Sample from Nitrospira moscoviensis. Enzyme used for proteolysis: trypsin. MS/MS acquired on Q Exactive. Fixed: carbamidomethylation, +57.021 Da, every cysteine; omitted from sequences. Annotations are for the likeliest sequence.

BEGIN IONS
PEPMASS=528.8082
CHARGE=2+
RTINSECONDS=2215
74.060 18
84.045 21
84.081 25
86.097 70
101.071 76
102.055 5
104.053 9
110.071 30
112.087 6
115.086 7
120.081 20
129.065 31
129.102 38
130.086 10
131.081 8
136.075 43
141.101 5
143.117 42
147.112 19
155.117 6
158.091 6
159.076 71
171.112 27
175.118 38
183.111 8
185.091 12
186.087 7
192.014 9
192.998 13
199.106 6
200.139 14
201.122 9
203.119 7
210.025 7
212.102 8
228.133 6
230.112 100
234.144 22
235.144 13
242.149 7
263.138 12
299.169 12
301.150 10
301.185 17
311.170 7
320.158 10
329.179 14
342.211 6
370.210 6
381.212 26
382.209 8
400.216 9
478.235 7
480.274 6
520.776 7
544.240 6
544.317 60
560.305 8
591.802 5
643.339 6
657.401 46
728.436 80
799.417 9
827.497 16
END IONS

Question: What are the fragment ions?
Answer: 74.060 is a1, 84.045 is imm Q-NH3, 86.097 is imm L/I, 101.071 is imm Q, 112.087 is imm R-NH3, 129.065 is int(GA), 131.081 is a2, 143.117 is int(AV-CO), 158.091 is y1-NH3, 159.076 is b2, 171.112 is int(AV), 175.118 is y1, 186.087 is int(GQ), 212.102 is b3-H2O, 228.133 is int(GAV), 230.112 is b3, 242.149 is int(QL), 299.169 is int(IGQ), 301.185 is a4, 311.170 is b4-H2O, 329.179 is b4, 342.211 is y3-NH3, 382.209 is b5-H2O, 400.216 is b5, 544.317 is y5, 657.401 is y6, 728.436 is y7, 827.497 is y8

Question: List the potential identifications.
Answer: {"TGAVAIGQLAR": 0.99}